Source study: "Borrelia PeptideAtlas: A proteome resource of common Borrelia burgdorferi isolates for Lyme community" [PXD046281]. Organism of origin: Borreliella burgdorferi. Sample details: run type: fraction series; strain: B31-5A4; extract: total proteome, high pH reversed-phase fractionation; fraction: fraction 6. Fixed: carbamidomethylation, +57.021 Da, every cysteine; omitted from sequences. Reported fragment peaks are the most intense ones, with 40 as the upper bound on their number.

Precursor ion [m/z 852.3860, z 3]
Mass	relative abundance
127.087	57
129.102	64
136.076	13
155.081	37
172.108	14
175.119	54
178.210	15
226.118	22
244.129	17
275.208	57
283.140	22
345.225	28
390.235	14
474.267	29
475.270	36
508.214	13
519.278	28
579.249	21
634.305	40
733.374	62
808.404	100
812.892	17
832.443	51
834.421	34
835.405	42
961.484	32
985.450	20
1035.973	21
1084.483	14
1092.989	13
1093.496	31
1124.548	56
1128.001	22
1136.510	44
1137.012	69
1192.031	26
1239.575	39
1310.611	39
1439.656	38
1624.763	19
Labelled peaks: 275.208 -> y2 +KK | 390.235 -> y3 +D | 519.278 -> y4 +E | 634.305 -> y5 +D | 733.374 -> y6 +V | 832.443 -> y7 +V | 961.484 -> y8 +E | 1124.548 -> y9 +Y | 1239.575 -> y10 +D | 1310.611 -> y11 +A | 1439.656 -> y12 +E | 1624.763 -> y14 +GK | 812.892 -> y14²⁺ | 985.450 -> y17²⁺ +SEE | 1035.973 -> y18²⁺ +T | 1092.989 -> y19²⁺ +N | 1136.510 -> y20²⁺ +S | 155.081 -> b2 +GP | 283.140 -> b3 +Q | 129.102 -> y1-H2O | 1084.483 -> y19-NH3²⁺ | 1128.001 -> y20-NH3²⁺ | 1192.031 -> y21-NH3²⁺ | 127.087 -> a2 | 226.118 -> internal PQ | 244.129 -> internal DK | 136.076 -> Y immonium | 1093.496 -> y19²⁺ iso1 | 1137.012 -> y20²⁺ iso1
Suggested sequence: GPQSNTSEEGKEADYEVVDEDKK with an M+1 precursor
Confidence: 85%
Competing matches: -
Chemical formula: C105H164N28O46; Calculated mass: 2553.1354 Da; Bonds covered: 17 of 22; Precursor neutral mass: 2554.136 Da (M+1 peak)